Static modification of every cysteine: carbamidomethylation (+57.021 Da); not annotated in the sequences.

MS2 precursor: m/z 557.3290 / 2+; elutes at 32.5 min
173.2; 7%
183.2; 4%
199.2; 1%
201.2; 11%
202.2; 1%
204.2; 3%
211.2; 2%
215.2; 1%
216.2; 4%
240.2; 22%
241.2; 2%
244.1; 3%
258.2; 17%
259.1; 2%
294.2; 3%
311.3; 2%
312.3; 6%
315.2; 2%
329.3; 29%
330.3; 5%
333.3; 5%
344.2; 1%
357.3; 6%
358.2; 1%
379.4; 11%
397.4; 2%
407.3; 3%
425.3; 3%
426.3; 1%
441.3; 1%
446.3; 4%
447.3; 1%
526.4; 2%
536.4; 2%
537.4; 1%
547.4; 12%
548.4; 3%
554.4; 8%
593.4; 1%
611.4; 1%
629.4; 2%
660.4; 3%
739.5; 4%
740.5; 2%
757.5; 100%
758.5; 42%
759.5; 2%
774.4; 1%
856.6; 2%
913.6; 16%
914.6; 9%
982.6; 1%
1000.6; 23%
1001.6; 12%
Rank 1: ISGVPITIEGK (confident)
Modifications: none; Formula: C50H88N12O16; Error: -0.6 ppm; Matched intensity: 83%; Backbone bonds with an ion: 9 of 10; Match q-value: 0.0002; Observed mass: 1112.643 Da
Explained peaks: a2+ = 173.2, b2-H2O+ = 183.2, b2+ = 201.2, y2+ = 204.2, b3-H2O+ = 240.2, b3+ = 258.2, y3-H2O+ = 315.2, a4+ = 329.3, y3+ = 333.3, b4+ = 357.3, b4+ 13C = 358.2, y7++ = 379.4, y4+ = 446.3, y4+ 13C = 447.3, y5+ = 547.4, y6+ = 660.4, y7-H2O+ = 739.5, y7+ = 757.5, y7+ 13C = 758.5, y9+ = 913.6, y9+ 13C = 914.6, y10+ = 1000.6, y10+ 13C = 1001.6

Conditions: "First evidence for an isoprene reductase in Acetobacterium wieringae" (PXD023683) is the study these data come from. Conditions of this sample: organism: enrichment culture (Acetobacterium wieringae and Comamonas sp.); material: cells; medium: H2/bicarbonate minimal medium; treatment: isoprene; time: 10 days. Protease: trypsin. Which instrument and fragmentation? Orbitrap Fusion Lumos and HCD. Fragment m/z values are accurate only to about 0.5.